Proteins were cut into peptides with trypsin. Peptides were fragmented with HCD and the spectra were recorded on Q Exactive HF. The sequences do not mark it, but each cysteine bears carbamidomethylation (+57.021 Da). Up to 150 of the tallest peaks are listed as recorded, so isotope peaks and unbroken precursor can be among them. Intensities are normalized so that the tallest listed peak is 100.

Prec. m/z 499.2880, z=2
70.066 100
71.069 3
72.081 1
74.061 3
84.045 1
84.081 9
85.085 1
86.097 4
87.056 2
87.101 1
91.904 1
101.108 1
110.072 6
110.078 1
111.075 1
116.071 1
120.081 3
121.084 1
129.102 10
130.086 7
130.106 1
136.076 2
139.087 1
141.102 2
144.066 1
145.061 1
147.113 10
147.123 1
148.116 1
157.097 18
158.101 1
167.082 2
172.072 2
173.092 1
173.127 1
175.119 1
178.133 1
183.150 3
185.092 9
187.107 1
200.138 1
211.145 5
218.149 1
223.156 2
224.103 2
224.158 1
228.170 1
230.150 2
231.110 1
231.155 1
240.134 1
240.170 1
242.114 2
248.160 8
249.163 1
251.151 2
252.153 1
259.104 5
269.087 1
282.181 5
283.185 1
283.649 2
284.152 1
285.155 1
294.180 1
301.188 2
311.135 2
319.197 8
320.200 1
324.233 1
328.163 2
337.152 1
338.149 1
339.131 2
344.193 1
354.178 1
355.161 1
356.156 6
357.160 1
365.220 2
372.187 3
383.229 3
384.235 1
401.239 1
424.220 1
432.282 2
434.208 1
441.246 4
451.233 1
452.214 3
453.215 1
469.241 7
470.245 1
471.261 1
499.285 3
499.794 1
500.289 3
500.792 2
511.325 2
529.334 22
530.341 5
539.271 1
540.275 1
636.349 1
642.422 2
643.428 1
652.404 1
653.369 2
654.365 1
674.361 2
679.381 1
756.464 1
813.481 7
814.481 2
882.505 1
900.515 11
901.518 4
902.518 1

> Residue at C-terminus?
Lysine [K].

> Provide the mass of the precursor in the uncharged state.
That works out to 996.561 Da: (m/z − 1.00728) × 2.

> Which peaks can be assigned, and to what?
y_1 (147.113), y_2 (248.160), y_3 (319.197), y_4 (432.282), y_5 (529.334), y_6 (642.422), y_7 (756.464), y_8 (813.481), y_9 (900.515), b_2 (185.092), b_3 (242.114), b_4 (356.156), b_5 (469.241), b_7 (679.381), y_1-H2O (129.102), y_1-NH3 (130.086), y_2-H2O (230.150), y_3-H2O (301.188), y_5-H2O (511.325), y_9-H2O (882.505), b_2-H2O (167.082), b_3-H2O (224.103), b_4-H2O (338.149), b_4-NH3 (339.131), b_5-H2O (451.233), b_5-NH3 (452.214), a_2 (157.097), a_4 (328.163), a_5 (441.246), prec^2 (499.285), SG internal (145.061), GN internal (172.072), AT internal (173.092), LP-CO internal (183.150), LP internal (211.145), SGN internal (259.104), PLA internal (282.181), GNL internal (285.155), SGNL internal (372.187), PLAT internal (383.229), immonium P (70.066), immonium T (74.061), immonium K-NH3 (84.081), immonium L/I (86.097), immonium N (87.056), immonium K (101.108), immonium P isotope (71.069), immonium K-NH3 isotope (85.085), immonium L/I isotope (87.101), y_1-H2O isotope (130.106), y_1 isotope (148.116), a_2 isotope (158.101), y_2-H2O isotope (231.155), y_2 isotope (249.163), PLA internal isotope (283.185), y_3 isotope (320.200), b_4 isotope (357.160), PLAT internal isotope (384.235), b_5-NH3 isotope (453.215), b_5 isotope (470.245), y_5 isotope (530.341), y_6 isotope (643.428), y_8 isotope (814.481), y_9 isotope (901.518), y_9 2nd isotope (902.518)

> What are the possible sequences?
* PSGNLPLATK | 99%